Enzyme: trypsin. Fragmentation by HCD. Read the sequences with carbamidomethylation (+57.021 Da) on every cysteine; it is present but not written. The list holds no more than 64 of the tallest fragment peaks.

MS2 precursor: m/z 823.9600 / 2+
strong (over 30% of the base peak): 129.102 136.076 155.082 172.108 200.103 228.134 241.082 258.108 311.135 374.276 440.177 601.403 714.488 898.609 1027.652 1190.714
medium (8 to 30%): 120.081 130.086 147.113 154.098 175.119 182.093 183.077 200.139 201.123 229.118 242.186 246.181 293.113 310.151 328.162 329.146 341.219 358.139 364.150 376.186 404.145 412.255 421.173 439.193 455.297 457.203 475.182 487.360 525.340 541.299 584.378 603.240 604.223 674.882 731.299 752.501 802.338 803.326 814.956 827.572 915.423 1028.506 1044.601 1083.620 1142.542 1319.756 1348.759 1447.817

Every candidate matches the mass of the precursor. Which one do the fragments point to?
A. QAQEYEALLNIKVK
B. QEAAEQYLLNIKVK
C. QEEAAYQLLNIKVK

A
Totals of matched b and y ions: 15 for A, 9 for B and 8 for C.

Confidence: firm
Interpreted peaks:
129.102,y1-H2O+
130.086,y1-NH3+
136.076,imm Y
147.113,y1+
172.108,a2+
182.093,b2-H2O+
183.077,b2-NH3+
200.103,b2+
200.139,internal-LN-CO
228.134,internal-LN
242.186,internal-IK
246.181,y2+
258.108,internal-QE
293.113,internal-EY
310.151,b3-H2O+
311.135,b3-NH3+
328.162,b3+
329.146,internal-AQE
341.219,internal-LLN
364.150,internal-YEA
374.276,y3+
412.255,internal-ALLN
421.173,internal-QEY
439.193,b4-H2O+
440.177,b4-NH3+
455.297,internal-NIKV
457.203,b4+
487.360,y4+
584.378,y5-NH3+
601.403,y5+
603.240,b5-NH3+
714.488,y6+
731.299,b6-H2O+
802.338,b7-H2O+
803.326,b7-NH3+
814.956,prec-H2O++
827.572,y7+
898.609,y8+
915.423,b8-H2O+
1027.652,y9+
1028.506,b9-H2O+
1142.542,b10-H2O+
1190.714,y10+
1319.756,y11+
1447.817,y12+